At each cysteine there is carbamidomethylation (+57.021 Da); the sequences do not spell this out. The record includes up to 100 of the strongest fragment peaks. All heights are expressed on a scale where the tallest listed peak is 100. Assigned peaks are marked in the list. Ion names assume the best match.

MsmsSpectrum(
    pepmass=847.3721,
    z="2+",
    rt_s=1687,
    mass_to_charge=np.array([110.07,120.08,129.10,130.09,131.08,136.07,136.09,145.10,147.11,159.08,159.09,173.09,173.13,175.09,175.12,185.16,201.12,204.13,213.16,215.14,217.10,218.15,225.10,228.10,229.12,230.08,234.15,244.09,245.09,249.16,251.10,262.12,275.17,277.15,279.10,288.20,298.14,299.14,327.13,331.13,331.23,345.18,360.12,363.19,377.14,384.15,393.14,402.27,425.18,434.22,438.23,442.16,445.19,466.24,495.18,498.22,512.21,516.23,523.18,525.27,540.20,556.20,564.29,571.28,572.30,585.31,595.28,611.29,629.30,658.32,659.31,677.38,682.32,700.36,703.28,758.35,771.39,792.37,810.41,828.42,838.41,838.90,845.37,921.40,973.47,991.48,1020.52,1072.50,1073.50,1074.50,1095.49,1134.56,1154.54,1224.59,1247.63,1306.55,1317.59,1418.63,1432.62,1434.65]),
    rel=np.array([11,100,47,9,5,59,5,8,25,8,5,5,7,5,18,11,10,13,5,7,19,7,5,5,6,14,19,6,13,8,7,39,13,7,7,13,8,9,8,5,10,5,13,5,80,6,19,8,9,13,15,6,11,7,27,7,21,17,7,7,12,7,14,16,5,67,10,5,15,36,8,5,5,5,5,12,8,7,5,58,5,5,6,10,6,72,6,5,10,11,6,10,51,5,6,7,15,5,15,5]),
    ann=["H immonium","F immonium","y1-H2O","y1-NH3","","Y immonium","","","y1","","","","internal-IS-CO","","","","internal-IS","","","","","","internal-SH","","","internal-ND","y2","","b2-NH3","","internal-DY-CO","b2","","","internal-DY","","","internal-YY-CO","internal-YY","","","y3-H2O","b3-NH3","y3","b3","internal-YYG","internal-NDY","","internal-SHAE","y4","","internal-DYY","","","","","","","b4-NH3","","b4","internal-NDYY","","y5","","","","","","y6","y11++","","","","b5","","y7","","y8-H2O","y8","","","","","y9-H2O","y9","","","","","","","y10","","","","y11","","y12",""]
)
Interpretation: FNDYYYGISHAESK, probability 0.90
Modifications: none
Molecular formula: C78H104N18O25
Matched intensity: 60%
Bond coverage: 12 of 13
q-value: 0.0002
Precursor neutral mass: 1692.730 Da
Order not shown by the fragments: F1-N2

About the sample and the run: The protein sample was treated with trypsin for digestion. How were the spectra acquired? On Orbitrap Exploris 480, using HCD.